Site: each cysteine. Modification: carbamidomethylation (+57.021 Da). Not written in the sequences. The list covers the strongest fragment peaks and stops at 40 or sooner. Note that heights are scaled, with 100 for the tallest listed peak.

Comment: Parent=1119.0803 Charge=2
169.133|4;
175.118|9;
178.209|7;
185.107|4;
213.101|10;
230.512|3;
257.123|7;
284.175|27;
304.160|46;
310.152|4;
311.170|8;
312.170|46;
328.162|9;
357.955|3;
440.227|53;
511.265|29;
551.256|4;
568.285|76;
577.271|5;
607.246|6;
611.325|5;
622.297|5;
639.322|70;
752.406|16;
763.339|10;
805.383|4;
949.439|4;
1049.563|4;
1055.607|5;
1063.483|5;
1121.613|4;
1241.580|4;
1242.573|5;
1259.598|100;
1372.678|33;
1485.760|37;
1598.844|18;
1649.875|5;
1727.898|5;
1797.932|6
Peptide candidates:
  [Delta:H(2)C(2)]-VWQAGAILLPVNSVGVMGDER (90%)
Mods: an acetaldehyde adduct on the N-terminus; Calculated monoisotopic mass: 2236.1674 Da; Matched intensity: 90%; Protein: GMP synthase [glutamine-hydrolyzing] (guaA, A5FHB4); Measured neutral mass: 2236.146 Da; Residues the ladder does not order: V1-W2, P10-V11, S13-V14, G15-V16, M17-D19
Fragment annotation:
y1	175.118
int(QAG)	257.123
a2	284.175
y2	304.160
int(PVN)	311.170
b2	312.170
int(QAGA)	328.162
b3	440.227
b4	511.265
b5-17	551.256
b5	568.285
y5	607.246
a6	611.325
b6-17	622.297
b6	639.322
b7	752.406
y7	763.339
y9	949.439
y10	1063.483
y12-18	1241.580
y12-17	1242.573
y12	1259.598
y13	1372.678
y14	1485.760
y15	1598.844
y18	1797.932

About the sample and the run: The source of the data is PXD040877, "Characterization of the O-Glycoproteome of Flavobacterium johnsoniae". The sample was taken from Flavobacterium johnsoniae UW101. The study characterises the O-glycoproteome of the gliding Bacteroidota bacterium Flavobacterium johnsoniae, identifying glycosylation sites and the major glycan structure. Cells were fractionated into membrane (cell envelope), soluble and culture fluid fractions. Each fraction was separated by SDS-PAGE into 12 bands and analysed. Sample details: strain: UW101; material: soluble fraction; extract: SDS-PAGE gel bands, trypsin digest. Peptides were generated by digestion with trypsin. MS used: Orbitrap Fusion Lumos.